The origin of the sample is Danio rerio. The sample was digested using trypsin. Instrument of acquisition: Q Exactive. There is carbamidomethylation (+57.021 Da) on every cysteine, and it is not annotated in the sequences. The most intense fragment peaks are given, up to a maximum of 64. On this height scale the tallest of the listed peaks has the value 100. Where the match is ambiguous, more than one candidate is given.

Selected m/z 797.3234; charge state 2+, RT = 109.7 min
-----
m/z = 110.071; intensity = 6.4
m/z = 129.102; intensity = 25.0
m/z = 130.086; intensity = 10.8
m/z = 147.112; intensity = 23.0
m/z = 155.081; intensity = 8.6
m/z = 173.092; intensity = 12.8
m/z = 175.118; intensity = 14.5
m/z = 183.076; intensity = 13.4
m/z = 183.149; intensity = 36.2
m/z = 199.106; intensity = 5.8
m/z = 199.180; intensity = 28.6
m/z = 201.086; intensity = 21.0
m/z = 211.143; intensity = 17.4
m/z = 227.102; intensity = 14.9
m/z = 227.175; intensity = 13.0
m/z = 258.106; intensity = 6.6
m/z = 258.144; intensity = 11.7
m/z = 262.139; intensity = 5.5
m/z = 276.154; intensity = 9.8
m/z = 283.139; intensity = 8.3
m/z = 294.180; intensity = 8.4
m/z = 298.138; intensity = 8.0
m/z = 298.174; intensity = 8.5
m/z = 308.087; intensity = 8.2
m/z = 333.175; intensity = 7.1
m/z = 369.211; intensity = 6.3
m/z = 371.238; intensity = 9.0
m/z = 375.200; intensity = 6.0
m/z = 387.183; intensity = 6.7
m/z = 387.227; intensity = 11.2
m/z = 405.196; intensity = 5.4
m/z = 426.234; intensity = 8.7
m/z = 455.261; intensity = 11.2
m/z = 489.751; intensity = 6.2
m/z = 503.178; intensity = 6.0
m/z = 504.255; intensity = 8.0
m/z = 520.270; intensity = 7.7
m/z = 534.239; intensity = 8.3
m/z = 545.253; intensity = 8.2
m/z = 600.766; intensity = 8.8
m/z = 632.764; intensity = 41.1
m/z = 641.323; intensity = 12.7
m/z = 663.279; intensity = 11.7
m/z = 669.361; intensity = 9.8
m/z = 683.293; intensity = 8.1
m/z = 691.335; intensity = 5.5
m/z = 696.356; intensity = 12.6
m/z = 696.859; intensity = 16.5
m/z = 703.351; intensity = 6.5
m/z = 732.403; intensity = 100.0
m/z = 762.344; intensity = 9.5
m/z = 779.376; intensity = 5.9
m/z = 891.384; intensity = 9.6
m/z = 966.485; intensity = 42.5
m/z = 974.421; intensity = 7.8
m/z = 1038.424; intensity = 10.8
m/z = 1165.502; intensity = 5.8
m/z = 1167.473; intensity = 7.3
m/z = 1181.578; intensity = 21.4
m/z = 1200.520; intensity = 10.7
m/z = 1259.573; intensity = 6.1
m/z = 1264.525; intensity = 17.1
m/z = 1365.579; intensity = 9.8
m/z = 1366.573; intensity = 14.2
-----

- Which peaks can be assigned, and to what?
  147.112 → y1
276.154 → y2
405.196 → y3
534.239 → y4
663.279 → y5
762.344 → y6
891.384 → y7
1038.424 → y8
1167.473 → y9
1264.525 → y10
632.764 → y10^2
201.086 → b2
129.102 → y1-H2O
130.086 → y1-NH3
258.144 → y2-H2O
387.183 → y3-H2O
974.421 → y8-CH4SO
1200.520 → y10-CH4SO
600.766 → y10-CH4SO^2
183.076 → b2-H2O
173.092 → a2
503.178 → EPEM[Oxidation] internal

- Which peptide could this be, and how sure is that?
  EAEPEM[Oxidation]EVEEEEK (probable)
Probable co-eluting peptide: AEPISQPEVHVEEK [z=2] - b3 298.138, y5 641.323, y8 966.485, y10 1181.578